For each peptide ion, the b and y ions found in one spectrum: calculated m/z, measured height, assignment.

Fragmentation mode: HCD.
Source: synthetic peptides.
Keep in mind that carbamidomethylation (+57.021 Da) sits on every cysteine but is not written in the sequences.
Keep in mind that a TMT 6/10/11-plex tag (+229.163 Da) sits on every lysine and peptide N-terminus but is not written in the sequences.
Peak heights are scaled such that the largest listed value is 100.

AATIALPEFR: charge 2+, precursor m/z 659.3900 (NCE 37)
175.119;43%(y1) 301.207;29%(b1) 322.187;100%(y2) 372.244;20%(b2) 473.292;23%(b3) 548.283;14%(y4)
586.376;24%(b4) 657.413;61%(b5) 661.367;6%(y5) 732.404;10%(y6) 770.497;41%(b6) 845.488;5%(y7)
946.536;9%(y8) 996.593;14%(b8) 1017.573;12%(y9) 1143.661;3%(b9)

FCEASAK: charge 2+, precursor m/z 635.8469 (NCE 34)
376.276;69%(y1) 377.239;64%(b1) 447.313;16%(y2) 534.345;49%(y3) 537.269;16%(b2) 605.382;65%(y4)
666.312;73%(b3) 734.425;12%(y5) 737.349;37%(b4) 824.381;14%(b5) 894.455;100%(y6)

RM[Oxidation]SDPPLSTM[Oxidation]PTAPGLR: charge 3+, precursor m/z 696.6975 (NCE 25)
356.211;2%(y7^2) 368.186;100%(b4^2) 615.821;2%(b9^2) 677.363;19%(y13^2) 689.339;7%(b10^2) 711.415;16%(y7)
735.366;16%(b4) 1353.719;19%(y13)

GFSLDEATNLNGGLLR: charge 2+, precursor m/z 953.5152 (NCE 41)
175.119;100%(y1) 287.192;53%(b1) 288.203;11%(y2) 401.287;4%(y3) 434.260;36%(b2) 458.309;8%(y4)
515.330;34%(y5) 521.292;43%(b3) 629.373;13%(y6) 634.376;23%(b4) 742.457;10%(y7) 749.403;87%(b5)
856.500;9%(y8) 878.446;49%(b6) 949.483;29%(b7) 957.548;10%(y9) 1028.585;23%(y10) 1050.531;11%(b8)
1157.627;41%(y11) 1164.573;17%(b9) 1272.654;11%(y12) 1277.657;3%(b10) 1385.738;6%(y13) 1391.700;2%(b11)
1472.770;7%(y14) 1505.743;2%(b13) 1619.839;3%(y15) 1731.911;5%(b15)

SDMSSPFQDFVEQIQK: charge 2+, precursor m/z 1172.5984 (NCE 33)
317.202;16%(b1) 376.276;70%(y1) 432.229;89%(b2) 504.334;73%(y2) 563.270;37%(b3) 617.418;42%(y3)
650.302;55%(b4) 737.334;100%(b5) 745.477;47%(y4) 834.386;4%(b6) 874.520;48%(y5) 973.588;21%(y6)
981.455;17%(b7) 1109.513;22%(b8) 1120.656;54%(y7) 1224.540;71%(b9) 1235.683;23%(y8) 1363.742;14%(y9)
1371.609;20%(b10) 1470.677;17%(b11) 1510.810;5%(y10) 1599.720;14%(b12) 1607.863;31%(y11) 1694.895;7%(y12)
1727.778;6%(b13) 1781.927;3%(y13) 1840.862;6%(b14) 1912.968;5%(y14)

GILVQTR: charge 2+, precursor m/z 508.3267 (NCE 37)
175.119;84%(y1) 276.167;8%(y2) 287.192;17%(b1) 400.276;39%(b2) 404.225;6%(y3) 503.294;9%(y4)
513.360;100%(b3) 612.428;76%(b4) 616.378;19%(y5) 729.462;10%(y6) 740.487;38%(b5)